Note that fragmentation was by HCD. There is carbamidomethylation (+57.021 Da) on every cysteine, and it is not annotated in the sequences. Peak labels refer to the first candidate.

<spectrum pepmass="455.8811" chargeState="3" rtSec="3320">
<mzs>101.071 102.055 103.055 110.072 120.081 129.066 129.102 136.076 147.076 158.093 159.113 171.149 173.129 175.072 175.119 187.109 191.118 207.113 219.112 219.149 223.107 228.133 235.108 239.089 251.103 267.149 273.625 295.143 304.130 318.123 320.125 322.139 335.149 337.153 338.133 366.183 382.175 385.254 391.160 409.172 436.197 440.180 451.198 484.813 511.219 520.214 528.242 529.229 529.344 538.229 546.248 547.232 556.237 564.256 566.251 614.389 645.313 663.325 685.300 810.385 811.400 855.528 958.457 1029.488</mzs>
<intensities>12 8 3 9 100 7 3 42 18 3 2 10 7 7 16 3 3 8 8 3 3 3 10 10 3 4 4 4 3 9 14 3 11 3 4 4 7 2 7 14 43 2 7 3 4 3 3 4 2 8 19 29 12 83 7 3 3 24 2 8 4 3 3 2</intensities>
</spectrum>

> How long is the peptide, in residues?
It has 11 residues.

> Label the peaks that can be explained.
175.119 (y1); 335.149 (y2); 436.197 (y3); 564.256 (y4); 663.325 (y5); 810.385 (y6); 175.072 (b2); 338.133 (b3); 409.172 (b4); 556.237 (b5); 158.093 (y1-NH3); 318.123 (y2-NH3); 546.248 (y4-H2O); 547.232 (y4-NH3); 273.625 (y4-H2O++); 645.313 (y5-H2O); 320.125 (b3-H2O); 391.160 (b4-H2O); 538.229 (b5-H2O); 685.300 (b6-H2O); 147.076 (a2); 528.242 (a5); 191.118 (int AF-CO); 207.113 (int YA-CO); 219.112 (int AF); 223.107 (int SY-CO); 228.133 (int VQ); 235.108 (int YA); 251.103 (int SY); 267.149 (int FF-CO); 295.143 (int FF); 304.130 (int SYA-H2O); 322.139 (int SYA); 366.183 (int AFF); 382.175 (int YAF); 101.071 (imm(Q)); 120.081 (imm(F)); 136.076 (imm(Y))

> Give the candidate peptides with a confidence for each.
SSYAFFVQTCR (almost certain, 99%)

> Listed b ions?
b2, b3, b4 and b5.

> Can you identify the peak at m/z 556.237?
Assignment for m/z 556.237: b5, i.e. the first 5 residues (SSYAF), charge 1+.